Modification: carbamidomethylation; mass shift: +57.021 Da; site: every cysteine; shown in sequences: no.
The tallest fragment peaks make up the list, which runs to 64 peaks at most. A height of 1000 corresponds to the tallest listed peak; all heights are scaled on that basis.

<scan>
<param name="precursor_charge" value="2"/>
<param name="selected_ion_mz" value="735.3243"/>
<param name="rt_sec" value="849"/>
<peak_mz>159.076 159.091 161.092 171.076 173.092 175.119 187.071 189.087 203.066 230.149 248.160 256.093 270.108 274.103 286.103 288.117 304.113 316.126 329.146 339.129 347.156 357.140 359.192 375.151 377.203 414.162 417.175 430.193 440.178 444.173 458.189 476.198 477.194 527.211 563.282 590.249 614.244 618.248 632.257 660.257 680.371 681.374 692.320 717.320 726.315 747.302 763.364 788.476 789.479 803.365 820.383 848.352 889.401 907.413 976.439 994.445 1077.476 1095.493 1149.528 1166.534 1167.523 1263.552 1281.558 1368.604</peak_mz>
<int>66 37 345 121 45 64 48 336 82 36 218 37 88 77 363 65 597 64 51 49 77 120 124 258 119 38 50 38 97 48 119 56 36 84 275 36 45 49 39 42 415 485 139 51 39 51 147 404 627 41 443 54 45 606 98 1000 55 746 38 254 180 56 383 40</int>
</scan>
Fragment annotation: 248.160 [y2] | 377.203 [y3] | 563.282 [y4] | 692.320 [y5] | 763.364 [y6] | 820.383 [y7] | 907.413 [y8] | 994.445 [y9] | 1095.493 [y10] | 1166.534 [y11] | 1281.558 [y12] | 189.087 [b2] | 304.113 [b3] | 375.151 [b4] | 476.198 [b5] | 230.149 [y2-H2O] | 359.192 [y3-H2O] | 889.401 [y8-H2O] | 976.439 [y9-H2O] | 1077.476 [y10-H2O] | 1263.552 [y12-H2O] | 171.076 [b2-H2O] | 286.103 [b3-H2O] | 357.140 [b4-H2O] | 458.189 [b5-H2O] | 632.257 [b7-H2O] | 161.092 [a2] | 347.156 [a4] | 726.315 [parent-H2O^2+] | 159.076 [int. DA-CO] | 173.092 [int. AT] | 187.071 [int. DA] | 203.066 [int. SD] | 256.093 [int. SDA-H2O] | 270.108 [int. DAT-H2O] | 274.103 [int. SDA] | 288.117 [int. DAT] | 316.126 [int. EW] | 417.175 [int. WET] | 159.091 [imm W]
Shortlist:
1. TSDATSSGAEWETK 99%
Modified residues: none; Elemental formula: C60H92N16O27; Calculated monoisotopic mass: 1468.6318 Da; Precursor error: +1.5 ppm; Intensity explained: 72%; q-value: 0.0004; Protein: Serrate RNA effector molecule isoform X1 (LOC107774571, A0A1S3YCA1); Location: 452-465

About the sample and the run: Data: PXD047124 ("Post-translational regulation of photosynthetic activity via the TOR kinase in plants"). Source species: Nicotiana benthamiana. The study asks how TOR kinase regulates the chloroplast ppGpp synthase RSH3. Proteomic runs in Nicotiana benthamiana leaves test proximity labelling of proteins by TurboID-LST8 against a TurboID-YFP control (with or without co-expressed RSH3-GFP, 30 min or 2 h biotin). They also map phosphosites on immunoprecipitated RSH3 N-terminal region-GFP after TOR inhibition with AZD-8055 or a mock control. The sample: material: leaf; treatment: AZD-8055 (TOR inhibitor); dose: 10 µM. The digest was prepared with trypsin. Mass spectrometer: Q Exactive. Fragmentation method: HCD.